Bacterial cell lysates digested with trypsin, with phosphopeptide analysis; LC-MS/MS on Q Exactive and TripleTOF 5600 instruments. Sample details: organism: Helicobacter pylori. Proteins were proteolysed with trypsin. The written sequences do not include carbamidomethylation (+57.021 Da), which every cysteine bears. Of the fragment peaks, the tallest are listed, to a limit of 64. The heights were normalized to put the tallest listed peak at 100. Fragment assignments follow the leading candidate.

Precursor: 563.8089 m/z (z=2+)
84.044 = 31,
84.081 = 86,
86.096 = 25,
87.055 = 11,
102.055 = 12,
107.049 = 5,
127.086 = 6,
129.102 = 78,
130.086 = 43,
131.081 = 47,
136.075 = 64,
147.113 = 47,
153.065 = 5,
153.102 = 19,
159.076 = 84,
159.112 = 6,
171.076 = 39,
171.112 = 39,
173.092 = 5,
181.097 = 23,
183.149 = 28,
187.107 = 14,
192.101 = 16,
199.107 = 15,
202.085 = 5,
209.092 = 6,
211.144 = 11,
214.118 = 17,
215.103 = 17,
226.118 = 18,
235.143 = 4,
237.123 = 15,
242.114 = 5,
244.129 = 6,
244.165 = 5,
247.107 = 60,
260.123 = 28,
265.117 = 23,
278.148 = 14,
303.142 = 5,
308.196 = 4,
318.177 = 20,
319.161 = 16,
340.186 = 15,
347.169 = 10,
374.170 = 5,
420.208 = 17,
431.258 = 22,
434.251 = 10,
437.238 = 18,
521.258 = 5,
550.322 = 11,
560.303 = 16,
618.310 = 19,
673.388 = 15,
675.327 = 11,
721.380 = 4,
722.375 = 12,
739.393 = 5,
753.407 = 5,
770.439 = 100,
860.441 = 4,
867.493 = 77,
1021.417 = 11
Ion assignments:
- immonium E-H2O, 84.044
- immonium K-NH3, 84.081
- immonium L/I, 86.096
- immonium N, 87.055
- immonium E, 102.055
- y1-H2O, 129.102
- y1-NH3, 130.086
- a2, 131.081
- y1, 147.113
- b2, 159.076
- b3-H2O, 242.114
- y2-NH3, 244.129
- b3, 260.123
- internal-PPI, 308.196
- y3, 318.177
- internal-PIE, 340.186
- y4, 431.258
- y8++, 434.251
- internal-PPIE, 437.238
- internal-PPIEI, 550.322
- y5, 560.303
- y6, 673.388
- y7-NH3, 753.407
- y7, 770.439
- y8, 867.493
Potential peptides:
  SATPPIEIGNK (confidence 99%)
Modified residues: none
Theoretical neutral mass: 1125.6030 Da
Error: +0.2 ppm
Protein match: Aspartate--tRNA(Asp/Asn) ligase (aspS, P56459)
Location: 104-114
Organism: Helicobacter pylori
Observed mass: 1125.603 Da
Order not fixed by the main ion series: S1-A2, G9-N10